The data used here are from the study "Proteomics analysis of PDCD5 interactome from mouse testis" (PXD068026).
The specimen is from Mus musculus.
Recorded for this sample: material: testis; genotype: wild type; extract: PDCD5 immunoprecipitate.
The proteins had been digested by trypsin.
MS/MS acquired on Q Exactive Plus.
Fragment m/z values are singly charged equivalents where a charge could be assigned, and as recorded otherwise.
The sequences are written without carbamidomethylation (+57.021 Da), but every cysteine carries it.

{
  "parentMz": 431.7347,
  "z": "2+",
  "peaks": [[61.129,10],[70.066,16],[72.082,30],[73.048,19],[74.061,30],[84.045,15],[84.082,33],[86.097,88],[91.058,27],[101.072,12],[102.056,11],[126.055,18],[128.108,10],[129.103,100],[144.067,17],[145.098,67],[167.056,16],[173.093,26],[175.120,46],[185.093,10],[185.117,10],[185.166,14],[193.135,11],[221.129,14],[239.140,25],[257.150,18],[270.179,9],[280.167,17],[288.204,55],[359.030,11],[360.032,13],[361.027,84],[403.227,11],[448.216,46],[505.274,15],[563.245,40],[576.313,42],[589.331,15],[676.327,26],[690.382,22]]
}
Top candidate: TATSVDLR 99%
Elemental formula: C35H63N11O14
Theoretical neutral mass: 861.4556 Da
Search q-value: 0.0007
Organism: Mus musculus
Precursor neutral mass: 861.455 Da
Cleavage: one end was not made by the enzyme
Peak annotations: imm V = 72.082 | a1 = 74.061 | imm L/I = 86.097 | a2 = 145.098 | b2 = 173.093 | y1 = 175.120 | y2 = 288.204 | y5 = 589.331 | y6 = 690.382